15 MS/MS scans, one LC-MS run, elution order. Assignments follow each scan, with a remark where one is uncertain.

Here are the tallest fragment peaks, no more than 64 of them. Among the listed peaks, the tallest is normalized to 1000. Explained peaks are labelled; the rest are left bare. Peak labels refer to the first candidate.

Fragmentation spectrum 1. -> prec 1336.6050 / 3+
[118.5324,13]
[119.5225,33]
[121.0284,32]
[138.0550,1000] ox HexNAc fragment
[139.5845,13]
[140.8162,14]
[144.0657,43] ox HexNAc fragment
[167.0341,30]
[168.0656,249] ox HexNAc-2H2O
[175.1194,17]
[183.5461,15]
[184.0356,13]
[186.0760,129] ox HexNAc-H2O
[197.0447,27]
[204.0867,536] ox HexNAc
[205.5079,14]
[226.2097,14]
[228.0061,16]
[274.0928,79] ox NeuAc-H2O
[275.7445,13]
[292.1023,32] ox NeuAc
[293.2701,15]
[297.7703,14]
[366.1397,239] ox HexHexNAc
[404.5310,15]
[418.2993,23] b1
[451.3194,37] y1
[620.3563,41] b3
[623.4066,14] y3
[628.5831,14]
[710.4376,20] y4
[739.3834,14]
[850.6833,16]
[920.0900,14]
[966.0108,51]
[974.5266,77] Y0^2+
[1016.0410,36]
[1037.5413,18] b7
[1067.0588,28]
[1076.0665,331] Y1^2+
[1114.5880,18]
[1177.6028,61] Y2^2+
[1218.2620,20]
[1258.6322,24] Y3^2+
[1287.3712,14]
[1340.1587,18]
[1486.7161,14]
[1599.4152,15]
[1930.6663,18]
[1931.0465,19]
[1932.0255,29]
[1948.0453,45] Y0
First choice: [+304.2071]-LSDTTSQSNSTAK[+304.2071] plus an N-glycan near 2060 Da; its composition is open, 90%

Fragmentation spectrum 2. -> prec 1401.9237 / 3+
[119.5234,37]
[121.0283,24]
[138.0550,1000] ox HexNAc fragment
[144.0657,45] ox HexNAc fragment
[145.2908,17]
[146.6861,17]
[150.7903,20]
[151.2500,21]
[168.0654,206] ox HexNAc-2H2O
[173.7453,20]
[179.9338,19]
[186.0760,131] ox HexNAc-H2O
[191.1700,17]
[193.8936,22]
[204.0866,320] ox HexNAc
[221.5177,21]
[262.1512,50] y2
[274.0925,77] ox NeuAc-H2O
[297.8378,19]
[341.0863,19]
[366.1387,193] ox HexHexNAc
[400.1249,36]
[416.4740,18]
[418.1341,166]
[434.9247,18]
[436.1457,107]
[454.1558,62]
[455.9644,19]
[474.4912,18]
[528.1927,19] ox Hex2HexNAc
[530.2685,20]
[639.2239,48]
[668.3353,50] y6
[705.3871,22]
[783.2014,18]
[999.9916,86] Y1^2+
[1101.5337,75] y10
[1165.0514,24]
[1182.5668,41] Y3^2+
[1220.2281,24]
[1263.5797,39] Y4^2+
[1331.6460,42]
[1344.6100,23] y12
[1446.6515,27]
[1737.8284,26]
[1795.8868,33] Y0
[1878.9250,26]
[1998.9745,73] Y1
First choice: [+304.2071]-FENQTGFPPPDSR carrying about 2408 Da of N-glycan of unsettled composition, 90%

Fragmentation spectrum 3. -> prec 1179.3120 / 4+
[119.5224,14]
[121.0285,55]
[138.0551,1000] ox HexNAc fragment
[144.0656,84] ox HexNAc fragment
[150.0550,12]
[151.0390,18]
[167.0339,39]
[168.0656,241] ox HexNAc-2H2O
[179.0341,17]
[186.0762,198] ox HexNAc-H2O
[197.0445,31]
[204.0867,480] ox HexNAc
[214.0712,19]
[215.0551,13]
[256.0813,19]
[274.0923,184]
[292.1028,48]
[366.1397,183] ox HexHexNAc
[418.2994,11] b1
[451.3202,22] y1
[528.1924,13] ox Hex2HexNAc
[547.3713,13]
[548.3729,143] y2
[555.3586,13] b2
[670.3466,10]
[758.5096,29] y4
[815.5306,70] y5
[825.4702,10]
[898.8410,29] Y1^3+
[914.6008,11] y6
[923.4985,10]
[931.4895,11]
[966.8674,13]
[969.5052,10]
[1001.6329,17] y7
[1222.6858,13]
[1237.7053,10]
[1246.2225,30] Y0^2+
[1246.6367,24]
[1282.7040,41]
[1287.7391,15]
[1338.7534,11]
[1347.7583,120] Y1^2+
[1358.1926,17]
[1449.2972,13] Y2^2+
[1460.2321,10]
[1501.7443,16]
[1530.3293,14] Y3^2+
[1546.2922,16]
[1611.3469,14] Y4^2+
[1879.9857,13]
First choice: [+304.2071]-LHINHNNLTESVGPLPK[+304.2071], glycosylated (about 2223 Da of glycan, composition uncertain), 90%

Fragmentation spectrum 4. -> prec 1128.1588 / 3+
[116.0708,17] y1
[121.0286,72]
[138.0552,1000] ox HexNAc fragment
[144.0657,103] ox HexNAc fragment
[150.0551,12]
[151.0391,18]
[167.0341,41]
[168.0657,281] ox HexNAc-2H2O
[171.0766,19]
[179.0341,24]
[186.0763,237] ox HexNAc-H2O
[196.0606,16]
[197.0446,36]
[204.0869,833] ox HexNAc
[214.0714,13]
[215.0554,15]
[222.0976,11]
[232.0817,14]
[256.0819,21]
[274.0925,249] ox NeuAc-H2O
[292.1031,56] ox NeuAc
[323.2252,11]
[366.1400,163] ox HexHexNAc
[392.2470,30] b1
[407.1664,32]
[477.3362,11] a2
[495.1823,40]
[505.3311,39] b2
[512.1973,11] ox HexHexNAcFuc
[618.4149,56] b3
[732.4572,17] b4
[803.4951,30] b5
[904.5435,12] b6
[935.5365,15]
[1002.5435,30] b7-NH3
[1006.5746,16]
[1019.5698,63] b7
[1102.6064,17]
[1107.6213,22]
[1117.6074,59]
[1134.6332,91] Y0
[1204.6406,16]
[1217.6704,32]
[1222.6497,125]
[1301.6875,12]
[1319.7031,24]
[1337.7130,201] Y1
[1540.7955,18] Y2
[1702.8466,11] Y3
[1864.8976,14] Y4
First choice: [+304.2071]-SIINATDP carrying about 2247 Da of N-glycan of unsettled composition, taking the precursor as the M+1 isotope peak, 90%

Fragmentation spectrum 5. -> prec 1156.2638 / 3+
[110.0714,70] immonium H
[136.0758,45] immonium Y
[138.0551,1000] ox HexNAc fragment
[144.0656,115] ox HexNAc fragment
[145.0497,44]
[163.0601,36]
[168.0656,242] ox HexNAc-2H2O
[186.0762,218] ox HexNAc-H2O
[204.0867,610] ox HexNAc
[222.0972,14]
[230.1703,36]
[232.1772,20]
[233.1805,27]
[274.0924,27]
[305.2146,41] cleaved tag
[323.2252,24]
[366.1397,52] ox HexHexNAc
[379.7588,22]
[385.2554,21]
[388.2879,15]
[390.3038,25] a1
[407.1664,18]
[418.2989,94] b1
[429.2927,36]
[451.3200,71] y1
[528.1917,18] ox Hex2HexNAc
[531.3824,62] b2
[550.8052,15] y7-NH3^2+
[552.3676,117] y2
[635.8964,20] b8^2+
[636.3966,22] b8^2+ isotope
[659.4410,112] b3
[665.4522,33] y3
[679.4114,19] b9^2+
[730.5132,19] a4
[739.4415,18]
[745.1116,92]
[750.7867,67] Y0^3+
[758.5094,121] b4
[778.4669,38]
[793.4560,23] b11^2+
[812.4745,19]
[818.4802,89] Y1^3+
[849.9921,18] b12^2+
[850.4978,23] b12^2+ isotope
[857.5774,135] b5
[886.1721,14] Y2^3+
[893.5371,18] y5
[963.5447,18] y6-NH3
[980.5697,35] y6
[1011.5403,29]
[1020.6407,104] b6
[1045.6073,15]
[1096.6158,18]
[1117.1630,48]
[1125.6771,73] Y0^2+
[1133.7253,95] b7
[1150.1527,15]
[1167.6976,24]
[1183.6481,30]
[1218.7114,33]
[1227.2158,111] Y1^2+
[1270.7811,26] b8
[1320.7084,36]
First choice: [+304.2071]-LLQVVYLHSNN[+1216.4229]ITK[+304.2071], 90%
Mods: a TMTpro tag on the N-terminus, an N-glycan of composition HexNAc2Hex5 on N11 and a TMTpro tag on K14 | Monoisotopic mass: 3465.7621 Da | Protein match: Biglycan (BGN, P21810) | Taxon: Homo sapiens | Order taken from the database: none

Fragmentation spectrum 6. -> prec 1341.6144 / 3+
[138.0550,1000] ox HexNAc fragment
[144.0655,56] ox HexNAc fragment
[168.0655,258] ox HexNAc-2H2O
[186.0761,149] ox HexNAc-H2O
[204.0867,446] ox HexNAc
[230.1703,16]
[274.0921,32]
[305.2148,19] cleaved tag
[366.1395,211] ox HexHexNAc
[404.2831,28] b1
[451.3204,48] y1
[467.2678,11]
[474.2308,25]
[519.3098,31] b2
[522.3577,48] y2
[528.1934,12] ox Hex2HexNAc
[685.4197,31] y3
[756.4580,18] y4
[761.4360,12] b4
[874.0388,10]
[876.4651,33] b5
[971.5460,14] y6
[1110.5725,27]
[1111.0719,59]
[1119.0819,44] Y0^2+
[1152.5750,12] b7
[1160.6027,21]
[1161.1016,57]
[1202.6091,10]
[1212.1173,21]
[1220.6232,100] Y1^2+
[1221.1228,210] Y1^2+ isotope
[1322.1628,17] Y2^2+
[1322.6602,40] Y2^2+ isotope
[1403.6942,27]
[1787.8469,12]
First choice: [+304.2071]-VDLEDFENNTAYAK[+304.2071] carrying about 1785 Da of N-glycan of unsettled composition, taking the precursor as the M+1 isotope peak, 90%

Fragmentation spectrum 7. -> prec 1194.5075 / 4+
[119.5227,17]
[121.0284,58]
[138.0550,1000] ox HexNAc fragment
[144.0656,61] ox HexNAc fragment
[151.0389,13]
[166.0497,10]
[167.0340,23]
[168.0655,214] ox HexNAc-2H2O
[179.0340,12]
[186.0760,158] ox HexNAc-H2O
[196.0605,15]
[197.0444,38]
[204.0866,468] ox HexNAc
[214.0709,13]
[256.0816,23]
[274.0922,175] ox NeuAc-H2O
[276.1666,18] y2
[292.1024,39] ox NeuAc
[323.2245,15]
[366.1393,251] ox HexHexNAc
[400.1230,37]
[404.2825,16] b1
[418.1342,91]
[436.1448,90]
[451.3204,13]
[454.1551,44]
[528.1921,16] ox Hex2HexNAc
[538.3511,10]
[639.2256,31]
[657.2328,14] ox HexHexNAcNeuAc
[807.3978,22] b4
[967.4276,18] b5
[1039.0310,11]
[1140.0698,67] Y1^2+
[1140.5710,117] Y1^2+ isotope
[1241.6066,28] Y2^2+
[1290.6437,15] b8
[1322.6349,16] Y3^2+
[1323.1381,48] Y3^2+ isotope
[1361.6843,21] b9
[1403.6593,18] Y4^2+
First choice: [+304.2071]-VC[+57.0215]QDC[+57.0215]PLLAPLN[+2698.9472]DTR, 90%
Mods: a TMTpro tag on the N-terminus, carbamidomethylation on C2, carbamidomethylation on C5 and an N-glycan of composition HexNAc5Hex5NeuAc3 on N12 | Monoisotopic mass: 4773.9937 Da | Protein match: Alpha-2-HS-glycoprotein (AHSG, P02765) | Taxon: Homo sapiens | Order taken from the database: C2-D4, P6-L8, P10-D13, T14-R15

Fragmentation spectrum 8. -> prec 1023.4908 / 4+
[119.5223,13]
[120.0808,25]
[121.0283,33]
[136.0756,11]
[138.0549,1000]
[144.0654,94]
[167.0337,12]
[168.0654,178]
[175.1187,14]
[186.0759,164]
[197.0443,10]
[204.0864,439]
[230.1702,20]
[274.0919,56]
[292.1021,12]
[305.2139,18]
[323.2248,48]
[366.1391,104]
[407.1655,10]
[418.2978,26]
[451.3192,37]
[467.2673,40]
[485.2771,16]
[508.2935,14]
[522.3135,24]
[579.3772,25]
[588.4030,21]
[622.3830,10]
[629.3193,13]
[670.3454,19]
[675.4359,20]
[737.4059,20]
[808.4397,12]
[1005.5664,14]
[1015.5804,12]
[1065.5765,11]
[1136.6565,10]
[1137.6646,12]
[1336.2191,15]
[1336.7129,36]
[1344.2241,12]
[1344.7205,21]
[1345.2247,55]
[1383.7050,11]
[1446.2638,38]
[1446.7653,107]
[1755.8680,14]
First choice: unassigned

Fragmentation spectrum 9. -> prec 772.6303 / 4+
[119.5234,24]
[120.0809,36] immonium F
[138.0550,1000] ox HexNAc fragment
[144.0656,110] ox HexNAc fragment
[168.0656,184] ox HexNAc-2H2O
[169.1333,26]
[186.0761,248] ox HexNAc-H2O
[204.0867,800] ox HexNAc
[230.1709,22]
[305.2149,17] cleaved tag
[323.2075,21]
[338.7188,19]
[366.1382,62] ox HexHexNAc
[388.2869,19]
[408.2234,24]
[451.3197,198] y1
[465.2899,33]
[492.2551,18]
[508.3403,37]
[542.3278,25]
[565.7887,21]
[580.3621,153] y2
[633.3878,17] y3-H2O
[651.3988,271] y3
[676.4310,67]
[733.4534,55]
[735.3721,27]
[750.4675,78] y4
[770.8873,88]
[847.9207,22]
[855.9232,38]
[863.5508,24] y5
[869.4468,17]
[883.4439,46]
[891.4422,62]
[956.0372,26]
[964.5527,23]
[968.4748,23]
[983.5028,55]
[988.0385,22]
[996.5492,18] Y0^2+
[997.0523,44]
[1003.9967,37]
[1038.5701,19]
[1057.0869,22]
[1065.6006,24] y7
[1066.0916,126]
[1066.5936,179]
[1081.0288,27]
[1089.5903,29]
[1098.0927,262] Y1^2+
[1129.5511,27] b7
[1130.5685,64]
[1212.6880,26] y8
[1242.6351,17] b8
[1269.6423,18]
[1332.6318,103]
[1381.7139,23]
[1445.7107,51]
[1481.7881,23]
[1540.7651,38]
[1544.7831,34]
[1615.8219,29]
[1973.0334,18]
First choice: [+304.2071]-N[+1095.3966]M[+15.9949]TLFSDLVAEK[+304.2071], 90%
Mods: a TMTpro tag on the N-terminus, an N-glycan of composition HexNAc3Hex3 on N1, oxidation on M2 and a TMTpro tag on K12 | Monoisotopic mass: 3086.4861 Da | Protein match: Collagen alpha-2(VI) chain (COL6A2, P12110) | Taxon: Homo sapiens | Order taken from the database: N1-L4, S6-D7

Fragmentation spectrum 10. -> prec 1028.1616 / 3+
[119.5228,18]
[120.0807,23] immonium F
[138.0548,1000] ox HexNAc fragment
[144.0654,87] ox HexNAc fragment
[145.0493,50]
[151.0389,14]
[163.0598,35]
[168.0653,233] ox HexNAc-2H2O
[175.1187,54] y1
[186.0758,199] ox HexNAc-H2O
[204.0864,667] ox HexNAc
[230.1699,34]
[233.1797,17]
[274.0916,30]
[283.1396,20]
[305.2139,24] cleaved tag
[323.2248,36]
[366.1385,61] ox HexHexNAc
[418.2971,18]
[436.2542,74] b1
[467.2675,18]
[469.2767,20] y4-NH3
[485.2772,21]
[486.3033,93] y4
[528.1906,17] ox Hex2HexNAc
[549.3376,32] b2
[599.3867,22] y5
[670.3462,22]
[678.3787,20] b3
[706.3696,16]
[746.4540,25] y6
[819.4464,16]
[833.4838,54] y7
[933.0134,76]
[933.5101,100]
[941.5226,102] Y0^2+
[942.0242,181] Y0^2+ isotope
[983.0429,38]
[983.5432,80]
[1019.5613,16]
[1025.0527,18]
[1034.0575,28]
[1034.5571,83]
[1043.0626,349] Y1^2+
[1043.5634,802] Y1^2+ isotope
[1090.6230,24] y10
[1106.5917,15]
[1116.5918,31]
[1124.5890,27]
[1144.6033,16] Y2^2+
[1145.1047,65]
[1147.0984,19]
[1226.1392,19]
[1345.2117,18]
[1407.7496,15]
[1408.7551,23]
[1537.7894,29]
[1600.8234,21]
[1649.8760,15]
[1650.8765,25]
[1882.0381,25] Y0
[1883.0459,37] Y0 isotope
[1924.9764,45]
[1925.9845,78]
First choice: [+304.2071]-MIENGSLSFLPTLR carrying about 1200 Da of N-glycan of unsettled composition, 90%

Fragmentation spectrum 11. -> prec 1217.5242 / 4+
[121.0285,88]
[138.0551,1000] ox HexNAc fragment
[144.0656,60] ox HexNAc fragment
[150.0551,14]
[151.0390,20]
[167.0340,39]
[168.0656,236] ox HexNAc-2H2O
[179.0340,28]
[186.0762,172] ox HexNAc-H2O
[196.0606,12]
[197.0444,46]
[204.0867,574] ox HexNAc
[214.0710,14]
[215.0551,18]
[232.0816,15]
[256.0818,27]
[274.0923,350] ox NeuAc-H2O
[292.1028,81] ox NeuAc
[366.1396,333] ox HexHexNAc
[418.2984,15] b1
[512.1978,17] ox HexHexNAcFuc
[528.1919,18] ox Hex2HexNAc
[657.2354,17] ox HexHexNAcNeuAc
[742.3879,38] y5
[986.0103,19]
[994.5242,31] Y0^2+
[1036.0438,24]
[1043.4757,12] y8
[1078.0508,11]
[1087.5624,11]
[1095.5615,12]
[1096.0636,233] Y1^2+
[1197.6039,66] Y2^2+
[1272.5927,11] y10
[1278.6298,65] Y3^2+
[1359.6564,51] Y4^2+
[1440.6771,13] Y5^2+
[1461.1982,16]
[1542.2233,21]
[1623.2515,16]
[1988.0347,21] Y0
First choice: [+304.2071]-LAN[+2878.0154]LTQGEDQYYLR isolated at M+1, 90%
Mods: a TMTpro tag on the N-terminus and an N-glycan of composition HexNAc5Hex7Fuc1NeuAc2 on N3 | Monoisotopic mass: 4865.0489 Da | Protein match: Clusterin (CLU, P10909) | Taxon: Homo sapiens | Order taken from the database: A2-L4, T5-Q6, G7-D9, Q10-R14

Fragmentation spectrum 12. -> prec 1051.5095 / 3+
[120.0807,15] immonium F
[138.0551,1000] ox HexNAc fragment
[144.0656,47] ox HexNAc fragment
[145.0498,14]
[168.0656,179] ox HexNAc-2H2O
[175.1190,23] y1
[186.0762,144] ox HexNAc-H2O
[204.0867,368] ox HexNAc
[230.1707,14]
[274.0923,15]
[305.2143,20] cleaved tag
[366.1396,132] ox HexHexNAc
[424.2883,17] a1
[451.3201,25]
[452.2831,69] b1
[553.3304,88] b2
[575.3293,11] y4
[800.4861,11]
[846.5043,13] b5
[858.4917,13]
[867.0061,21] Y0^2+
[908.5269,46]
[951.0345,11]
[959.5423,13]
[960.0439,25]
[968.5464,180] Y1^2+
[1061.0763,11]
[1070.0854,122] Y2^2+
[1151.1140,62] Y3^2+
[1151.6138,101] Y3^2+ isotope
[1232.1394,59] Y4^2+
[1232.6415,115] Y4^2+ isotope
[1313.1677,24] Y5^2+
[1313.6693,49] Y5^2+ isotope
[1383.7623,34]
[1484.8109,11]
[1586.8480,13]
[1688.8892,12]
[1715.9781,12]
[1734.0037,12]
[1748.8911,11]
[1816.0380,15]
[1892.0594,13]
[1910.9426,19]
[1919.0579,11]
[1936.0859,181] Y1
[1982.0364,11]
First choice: [+304.2071]-FTPPVVN[+1419.5022]VTWLR, 90%
Mods: a TMTpro tag on the N-terminus and an N-glycan of composition HexNAc3Hex5 on N7 | Monoisotopic mass: 3151.5019 Da | Protein match: HLA class II histocompatibility antigen, DR alpha chain (HLA-DRA, P01903) | Taxon: Homo sapiens | Order taken from the database: P3-V5, V6-V8, T9-L11

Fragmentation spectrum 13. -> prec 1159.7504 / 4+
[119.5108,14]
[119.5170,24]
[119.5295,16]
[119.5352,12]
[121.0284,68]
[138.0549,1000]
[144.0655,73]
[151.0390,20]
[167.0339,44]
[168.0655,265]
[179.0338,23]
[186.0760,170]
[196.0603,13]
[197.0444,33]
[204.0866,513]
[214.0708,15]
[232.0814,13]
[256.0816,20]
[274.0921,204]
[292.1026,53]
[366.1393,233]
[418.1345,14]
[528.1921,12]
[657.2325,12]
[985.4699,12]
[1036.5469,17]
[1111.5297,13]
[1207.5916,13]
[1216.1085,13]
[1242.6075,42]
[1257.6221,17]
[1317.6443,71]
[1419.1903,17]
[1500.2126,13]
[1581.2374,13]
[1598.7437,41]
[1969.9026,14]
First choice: not identified

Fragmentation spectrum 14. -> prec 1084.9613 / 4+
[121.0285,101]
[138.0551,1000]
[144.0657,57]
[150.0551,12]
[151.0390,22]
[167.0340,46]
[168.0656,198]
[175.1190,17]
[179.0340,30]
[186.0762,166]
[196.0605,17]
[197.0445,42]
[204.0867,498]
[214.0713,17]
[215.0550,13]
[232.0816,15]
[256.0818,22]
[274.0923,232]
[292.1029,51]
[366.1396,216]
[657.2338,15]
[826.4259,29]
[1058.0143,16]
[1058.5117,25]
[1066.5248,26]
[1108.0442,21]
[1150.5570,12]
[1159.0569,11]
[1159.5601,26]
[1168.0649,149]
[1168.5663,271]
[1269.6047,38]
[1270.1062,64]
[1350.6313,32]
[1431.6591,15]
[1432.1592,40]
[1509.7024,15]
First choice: none found

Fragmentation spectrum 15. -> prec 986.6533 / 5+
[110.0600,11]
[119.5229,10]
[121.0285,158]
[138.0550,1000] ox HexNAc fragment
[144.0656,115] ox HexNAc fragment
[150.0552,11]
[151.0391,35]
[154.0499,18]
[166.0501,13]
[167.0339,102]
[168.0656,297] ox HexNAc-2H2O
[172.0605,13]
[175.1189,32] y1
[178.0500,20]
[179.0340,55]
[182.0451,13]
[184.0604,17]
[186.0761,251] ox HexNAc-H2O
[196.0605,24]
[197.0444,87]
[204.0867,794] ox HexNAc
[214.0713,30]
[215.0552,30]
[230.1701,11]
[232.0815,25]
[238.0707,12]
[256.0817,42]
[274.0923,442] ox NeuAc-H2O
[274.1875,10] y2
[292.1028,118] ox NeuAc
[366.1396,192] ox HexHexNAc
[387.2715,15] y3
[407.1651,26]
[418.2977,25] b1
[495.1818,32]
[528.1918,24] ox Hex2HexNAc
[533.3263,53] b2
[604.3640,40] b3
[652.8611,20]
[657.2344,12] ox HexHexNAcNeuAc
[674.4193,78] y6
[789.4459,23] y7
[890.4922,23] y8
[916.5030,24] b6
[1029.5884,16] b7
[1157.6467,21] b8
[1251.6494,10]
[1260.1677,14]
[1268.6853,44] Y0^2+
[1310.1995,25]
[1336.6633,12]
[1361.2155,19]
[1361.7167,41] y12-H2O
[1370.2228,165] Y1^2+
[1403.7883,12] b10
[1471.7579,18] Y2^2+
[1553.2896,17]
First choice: [+304.2071]-LDAPTNLQFVNETDSTVLVR plus an N-glycan near 2393 Da; its composition is open, 90%

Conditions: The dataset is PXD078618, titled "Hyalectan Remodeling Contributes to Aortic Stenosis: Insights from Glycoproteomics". The sample material stems from Homo sapiens. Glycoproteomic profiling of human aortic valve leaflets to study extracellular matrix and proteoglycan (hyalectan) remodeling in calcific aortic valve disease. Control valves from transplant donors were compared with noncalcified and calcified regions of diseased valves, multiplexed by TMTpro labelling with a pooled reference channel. Guanidine HCl extracts of valve leaflets; reduction, alkylation, trypsin/LysC digestion, C18 cleanup, TMTpro 16plex labelling, HILIC-Z glycopeptide enrichment into 16 fractions; nanoLC C18 on Orbitrap Ascend with HCD-alt-EThcD. enzyme=trypsin. Spectra were recorded on Orbitrap Ascend using HCD fragmentation.